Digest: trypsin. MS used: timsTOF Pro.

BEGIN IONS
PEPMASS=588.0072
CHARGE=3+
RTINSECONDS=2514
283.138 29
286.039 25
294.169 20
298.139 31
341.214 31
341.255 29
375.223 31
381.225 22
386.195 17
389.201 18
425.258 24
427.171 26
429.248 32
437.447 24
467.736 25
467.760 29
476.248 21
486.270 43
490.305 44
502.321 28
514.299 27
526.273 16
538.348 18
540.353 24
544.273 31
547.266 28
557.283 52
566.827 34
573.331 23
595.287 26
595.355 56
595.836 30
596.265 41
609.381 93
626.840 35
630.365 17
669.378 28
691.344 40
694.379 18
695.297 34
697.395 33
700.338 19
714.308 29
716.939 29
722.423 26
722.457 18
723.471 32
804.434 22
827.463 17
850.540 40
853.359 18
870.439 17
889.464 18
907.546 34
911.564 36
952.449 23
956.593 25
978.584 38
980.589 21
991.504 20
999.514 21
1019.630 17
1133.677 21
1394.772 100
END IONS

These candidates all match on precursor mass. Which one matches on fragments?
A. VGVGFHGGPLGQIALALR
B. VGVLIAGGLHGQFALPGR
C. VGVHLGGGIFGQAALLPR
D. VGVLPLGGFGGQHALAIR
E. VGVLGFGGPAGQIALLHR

VGVLGFGGPAGQIALLHR, labeled E. Matching the b and y ions to the spectrum gives 0 for A, 1 for B, 0 for C, 1 for D and 12 for E.

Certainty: very high
Explained peaks:
- int GGPA, 283.138
- y2-H2O, 294.169
- y3, 425.258
- y4, 538.348
- y11++, 566.827
- b6, 573.331
- y12++, 595.355
- y5, 609.381
- b7, 630.365
- b8-H2O, 669.378
- y14++, 697.395
- y6, 722.457
- y7, 850.540
- y8, 907.546
- y9, 978.584